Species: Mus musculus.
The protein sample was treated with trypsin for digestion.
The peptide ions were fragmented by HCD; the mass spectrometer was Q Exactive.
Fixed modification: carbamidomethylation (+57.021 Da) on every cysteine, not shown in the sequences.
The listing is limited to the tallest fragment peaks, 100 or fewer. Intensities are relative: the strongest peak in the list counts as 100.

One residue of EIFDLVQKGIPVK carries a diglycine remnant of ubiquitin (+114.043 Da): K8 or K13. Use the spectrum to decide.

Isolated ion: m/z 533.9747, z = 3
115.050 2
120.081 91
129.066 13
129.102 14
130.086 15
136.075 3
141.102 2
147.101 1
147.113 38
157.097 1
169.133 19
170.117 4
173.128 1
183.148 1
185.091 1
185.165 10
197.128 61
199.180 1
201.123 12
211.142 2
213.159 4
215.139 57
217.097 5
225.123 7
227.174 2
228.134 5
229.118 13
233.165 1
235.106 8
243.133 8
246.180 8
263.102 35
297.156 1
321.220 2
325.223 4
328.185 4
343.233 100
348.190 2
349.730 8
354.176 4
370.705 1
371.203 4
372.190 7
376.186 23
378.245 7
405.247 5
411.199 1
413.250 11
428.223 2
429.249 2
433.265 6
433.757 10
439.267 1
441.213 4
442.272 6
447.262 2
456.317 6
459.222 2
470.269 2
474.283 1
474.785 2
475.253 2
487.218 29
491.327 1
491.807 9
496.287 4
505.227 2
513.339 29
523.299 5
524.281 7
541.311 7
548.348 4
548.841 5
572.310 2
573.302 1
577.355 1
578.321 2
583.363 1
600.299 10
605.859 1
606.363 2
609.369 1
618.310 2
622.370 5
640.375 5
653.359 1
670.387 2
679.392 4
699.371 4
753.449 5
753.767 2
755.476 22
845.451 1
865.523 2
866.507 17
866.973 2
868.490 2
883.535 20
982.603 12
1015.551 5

Modification site K8, peptide EIFDLVQK[GG]GIPVK. When tested against y1 at 147.113, y3 at 343.233 and y5 at 513.339, the placement at K8 holds and the placement at K13 does not.

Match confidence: 99%
Fragment assignments:
343.233 y3
120.081 F immonium
197.128 int(PV)
215.139 a2
147.113 y1
263.102 int(FD)
487.218 b4-H2O
513.339 y5
376.186 int(IFD)
755.476 y6
883.535 y7
169.133 int(PV-CO)
866.507 y7-NH3
130.086 y1-NH3
129.102 y1-H2O
229.118 int(DL)
982.603 y8
201.123 int(DL-CO)
413.250 int(K[GG]GI)
600.299 b5-H2O
185.165 int(LV-CO)
433.757 y7-NH3^2
491.807 y8^2
235.106 int(FD-CO)
243.133 b2
246.180 y2
378.245 y6^2
372.190 b3-H2O
225.123 b2-H2O
541.311 int(QK[GG]GI)
456.317 y4
442.272 y7^2
228.134 int(VQ)
699.371 b6-H2O
325.223 y3-H2O
213.159 int(LV)
328.185 int(DLV)
371.203 int(QK[GG])
679.392 y11^2
548.348 y9^2
475.253 int(FDLV)
505.227 b4
470.269 int(VQK[GG])
211.142 int(IP)
606.363 y10^2 iso1
670.387 y11-H2O^2
618.310 b5
428.223 int(QK[GG]G)
183.148 int(IP-CO)
605.859 y10^2